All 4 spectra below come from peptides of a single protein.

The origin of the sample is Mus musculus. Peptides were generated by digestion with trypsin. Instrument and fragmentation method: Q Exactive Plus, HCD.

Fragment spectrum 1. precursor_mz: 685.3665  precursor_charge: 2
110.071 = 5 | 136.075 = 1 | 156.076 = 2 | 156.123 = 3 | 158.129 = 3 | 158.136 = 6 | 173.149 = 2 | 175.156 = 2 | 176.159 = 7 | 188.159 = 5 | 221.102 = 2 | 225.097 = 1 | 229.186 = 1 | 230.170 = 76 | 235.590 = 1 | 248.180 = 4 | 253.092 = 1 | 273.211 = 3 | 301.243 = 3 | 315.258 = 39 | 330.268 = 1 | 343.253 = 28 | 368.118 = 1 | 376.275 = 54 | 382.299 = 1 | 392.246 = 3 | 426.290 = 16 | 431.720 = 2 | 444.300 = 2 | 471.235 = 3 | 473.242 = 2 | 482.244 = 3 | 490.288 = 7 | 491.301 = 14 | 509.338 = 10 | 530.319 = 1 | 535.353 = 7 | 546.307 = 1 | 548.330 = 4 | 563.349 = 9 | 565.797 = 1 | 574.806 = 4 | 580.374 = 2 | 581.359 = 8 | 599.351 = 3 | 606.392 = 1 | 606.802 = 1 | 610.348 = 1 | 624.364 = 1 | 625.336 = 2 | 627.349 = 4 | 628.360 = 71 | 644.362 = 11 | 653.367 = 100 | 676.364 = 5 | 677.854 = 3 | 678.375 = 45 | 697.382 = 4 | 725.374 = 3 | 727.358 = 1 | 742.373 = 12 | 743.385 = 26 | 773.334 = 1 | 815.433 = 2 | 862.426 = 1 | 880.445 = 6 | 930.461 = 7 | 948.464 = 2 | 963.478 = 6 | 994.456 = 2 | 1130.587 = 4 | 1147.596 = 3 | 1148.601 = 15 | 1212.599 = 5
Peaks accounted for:
m/z 110.07: immonium H
m/z 225.10: int. HN[Deamidated]-CO
m/z 230.17: tag ion
m/z 253.09: int. HN[Deamidated]
m/z 315.26: a1
m/z 343.25: b1
m/z 368.12: int. N[Deamidated]HD
m/z 376.28: y1
m/z 426.29: b2-CH4SO
m/z 431.72: y5-H2O²⁺
m/z 490.29: b2
m/z 491.30: y2
m/z 563.35: b3-CH4SO
m/z 599.35: a3
m/z 610.35: y3-H2O
m/z 627.35: b3
m/z 628.36: y3
m/z 653.37: p-CH4SO²⁺
m/z 676.36: p-H2O²⁺
m/z 678.38: b4-CH4SO
m/z 725.37: y4-H2O
m/z 742.37: b4
m/z 743.39: y4
m/z 815.43: b5-CH4SO
m/z 880.45: y5
m/z 930.46: b6-CH4SO
m/z 963.48: y6-CH4SO
m/z 994.46: b6
Top hit: [TMT6plex]-IM[Oxidation]HN[Deamidated]HDK[TMT6plex]
Confidence: 99%
Close rivals: n/a

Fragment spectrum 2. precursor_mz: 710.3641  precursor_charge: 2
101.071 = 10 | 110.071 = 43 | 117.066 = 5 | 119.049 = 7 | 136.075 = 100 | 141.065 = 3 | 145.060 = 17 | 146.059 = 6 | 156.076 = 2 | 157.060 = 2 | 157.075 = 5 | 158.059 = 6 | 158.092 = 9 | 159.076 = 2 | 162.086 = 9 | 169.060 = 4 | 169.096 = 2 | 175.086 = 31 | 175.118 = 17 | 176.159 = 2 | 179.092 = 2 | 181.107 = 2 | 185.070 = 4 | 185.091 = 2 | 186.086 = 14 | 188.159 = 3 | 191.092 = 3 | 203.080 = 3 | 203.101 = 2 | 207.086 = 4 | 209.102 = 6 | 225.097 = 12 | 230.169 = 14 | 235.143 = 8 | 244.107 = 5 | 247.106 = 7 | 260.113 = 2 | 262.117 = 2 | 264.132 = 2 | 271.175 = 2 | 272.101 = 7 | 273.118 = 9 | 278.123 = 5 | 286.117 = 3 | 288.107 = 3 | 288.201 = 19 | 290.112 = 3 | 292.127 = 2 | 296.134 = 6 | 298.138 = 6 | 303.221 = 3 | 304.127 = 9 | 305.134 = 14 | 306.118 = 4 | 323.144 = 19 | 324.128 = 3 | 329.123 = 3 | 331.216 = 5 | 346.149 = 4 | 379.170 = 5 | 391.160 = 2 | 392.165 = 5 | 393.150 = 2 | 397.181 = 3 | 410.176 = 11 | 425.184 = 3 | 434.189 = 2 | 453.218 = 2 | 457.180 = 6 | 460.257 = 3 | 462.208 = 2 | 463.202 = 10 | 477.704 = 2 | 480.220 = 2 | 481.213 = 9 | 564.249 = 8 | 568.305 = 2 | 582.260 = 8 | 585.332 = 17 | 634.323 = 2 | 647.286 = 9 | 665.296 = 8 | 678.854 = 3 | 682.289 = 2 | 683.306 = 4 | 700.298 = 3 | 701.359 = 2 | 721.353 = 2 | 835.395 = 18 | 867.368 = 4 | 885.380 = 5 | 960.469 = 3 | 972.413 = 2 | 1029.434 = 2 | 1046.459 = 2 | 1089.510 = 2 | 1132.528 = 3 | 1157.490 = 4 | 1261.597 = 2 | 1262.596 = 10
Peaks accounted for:
m/z 158.09: y1-NH3
m/z 175.12: y1
m/z 230.17: tag ion
m/z 271.18: y2-NH3
m/z 288.20: y2
m/z 303.22: a1
m/z 331.22: b1
m/z 460.26: b2
m/z 568.31: y5-NH3
m/z 585.33: y5
m/z 634.32: b4
m/z 701.36: p-H2O²⁺
m/z 721.35: b5
m/z 835.40: b6
m/z 960.47: y9
m/z 1089.51: y10
m/z 1132.53: b9
Top hit: [TMT6plex]-TQ[Deamidated]SSSNPAELR
Confidence: 99%
Close rivals: n/a

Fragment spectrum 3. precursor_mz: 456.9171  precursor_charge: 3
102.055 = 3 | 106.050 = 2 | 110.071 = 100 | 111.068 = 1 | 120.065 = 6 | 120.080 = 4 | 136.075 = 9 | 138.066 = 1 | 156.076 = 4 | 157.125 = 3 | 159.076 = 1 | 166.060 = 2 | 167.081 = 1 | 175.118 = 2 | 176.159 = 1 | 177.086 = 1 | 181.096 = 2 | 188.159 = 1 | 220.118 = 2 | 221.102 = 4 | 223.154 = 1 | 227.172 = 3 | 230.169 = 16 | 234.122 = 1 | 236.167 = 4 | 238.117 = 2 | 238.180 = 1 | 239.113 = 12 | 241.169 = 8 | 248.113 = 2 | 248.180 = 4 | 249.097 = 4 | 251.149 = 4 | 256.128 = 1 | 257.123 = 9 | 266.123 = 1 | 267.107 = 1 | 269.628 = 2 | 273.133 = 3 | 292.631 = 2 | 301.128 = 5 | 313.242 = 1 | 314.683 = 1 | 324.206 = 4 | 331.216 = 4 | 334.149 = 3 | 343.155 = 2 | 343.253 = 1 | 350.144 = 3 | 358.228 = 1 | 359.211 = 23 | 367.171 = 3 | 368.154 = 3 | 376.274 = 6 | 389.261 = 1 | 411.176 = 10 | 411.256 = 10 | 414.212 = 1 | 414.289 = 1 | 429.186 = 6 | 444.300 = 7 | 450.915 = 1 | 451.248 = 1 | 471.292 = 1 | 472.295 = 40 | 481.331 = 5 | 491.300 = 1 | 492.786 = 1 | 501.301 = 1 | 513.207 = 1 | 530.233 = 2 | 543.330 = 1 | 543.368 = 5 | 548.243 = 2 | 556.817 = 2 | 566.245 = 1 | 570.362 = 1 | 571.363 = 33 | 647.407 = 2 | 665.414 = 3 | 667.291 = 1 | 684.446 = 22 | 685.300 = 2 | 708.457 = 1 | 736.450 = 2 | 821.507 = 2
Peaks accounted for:
m/z 102.06: y1-H2O
m/z 110.07: immonium H
m/z 120.07: y1
m/z 136.08: immonium Y
m/z 223.15: int. LH-CO
m/z 230.17: tag ion
m/z 239.11: y2-H2O
m/z 251.15: int. LH
m/z 257.12: y2
m/z 266.12: int. QH
m/z 273.13: int. HY-CO
m/z 301.13: int. HY
m/z 331.22: a1
m/z 334.15: y5-H2O²⁺
m/z 343.16: y5²⁺
m/z 359.21: b1
m/z 367.17: y3-H2O
m/z 368.15: y3-NH3
m/z 411.26: b5²⁺
m/z 414.21: int. LHY
m/z 429.19: int. HYQ
m/z 444.30: a2
m/z 450.92: p-H2O³⁺
m/z 451.25: p-H2O³⁺ isotope
m/z 472.30: b2
m/z 492.79: b6²⁺
m/z 530.23: y4-H2O
m/z 543.37: a3
m/z 548.24: y4
m/z 556.82: b7²⁺
m/z 566.25: int. HYQH
m/z 571.36: b3
m/z 667.29: y5-H2O
m/z 684.45: b4
m/z 685.30: y5
m/z 821.51: b5
Top hit: [TMT6plex]-ELVLHYQHT
Confidence: 99%
Close rivals: n/a

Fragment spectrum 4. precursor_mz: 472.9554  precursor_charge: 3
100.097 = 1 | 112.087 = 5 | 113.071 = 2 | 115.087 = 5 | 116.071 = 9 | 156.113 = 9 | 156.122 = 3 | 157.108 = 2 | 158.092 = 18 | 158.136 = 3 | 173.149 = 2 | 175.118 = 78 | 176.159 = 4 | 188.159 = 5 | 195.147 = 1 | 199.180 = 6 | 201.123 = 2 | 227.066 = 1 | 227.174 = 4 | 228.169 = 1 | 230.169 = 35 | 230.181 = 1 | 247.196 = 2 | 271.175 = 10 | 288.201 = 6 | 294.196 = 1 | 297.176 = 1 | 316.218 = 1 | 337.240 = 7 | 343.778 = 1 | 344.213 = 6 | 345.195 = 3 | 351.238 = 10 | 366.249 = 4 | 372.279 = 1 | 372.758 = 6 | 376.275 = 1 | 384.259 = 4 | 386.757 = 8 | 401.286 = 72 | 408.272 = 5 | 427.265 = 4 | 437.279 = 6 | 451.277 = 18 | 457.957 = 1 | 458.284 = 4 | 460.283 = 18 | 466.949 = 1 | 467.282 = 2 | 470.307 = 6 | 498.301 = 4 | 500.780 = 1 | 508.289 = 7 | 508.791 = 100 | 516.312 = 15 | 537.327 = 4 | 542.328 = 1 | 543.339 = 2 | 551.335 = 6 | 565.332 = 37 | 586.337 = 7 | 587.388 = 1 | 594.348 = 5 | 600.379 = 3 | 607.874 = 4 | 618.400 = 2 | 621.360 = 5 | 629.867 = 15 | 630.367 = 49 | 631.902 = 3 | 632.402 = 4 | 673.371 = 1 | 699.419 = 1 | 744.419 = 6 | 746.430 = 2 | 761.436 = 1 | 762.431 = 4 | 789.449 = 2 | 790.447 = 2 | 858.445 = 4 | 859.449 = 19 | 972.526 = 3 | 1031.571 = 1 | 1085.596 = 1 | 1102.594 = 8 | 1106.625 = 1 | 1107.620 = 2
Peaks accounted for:
m/z 112.09: immonium R-NH3
m/z 157.11: y1-H2O
m/z 158.09: y1-NH3
m/z 175.12: y1
m/z 199.18: int. LL-CO
m/z 227.17: int. LL
m/z 230.17: tag ion
m/z 271.18: y2-NH3
m/z 288.20: y2
m/z 316.22: a1
m/z 344.21: b1
m/z 351.24: b2²⁺
m/z 384.26: y3-NH3
m/z 386.76: b3²⁺
m/z 401.29: y3
m/z 451.28: b4²⁺
m/z 466.95: p-H2O³⁺
m/z 467.28: p-NH3³⁺
m/z 498.30: y4-H2O
m/z 508.79: b5²⁺
m/z 516.31: y4
m/z 537.33: y7²⁺
m/z 565.33: b6²⁺
m/z 673.37: int. K[TMT6plex]AEN[Deamidated]
Top hit: [TMT6plex]-NK[TMT6plex]AEN[Deamidated]LLR
Confidence: 99%
Close rivals: n/a

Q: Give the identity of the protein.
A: Phosphatidylinositol 3-kinase regulatory subunit alpha (Pik3r1, P26450).

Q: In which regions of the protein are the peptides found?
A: TQSSSNPAELR (152-162), IMHNHDK (524-530), NKAENLLR (632-639), ELVLHYQHT (693-701).

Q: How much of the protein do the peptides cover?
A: 5%, that is 35 of 724 residues.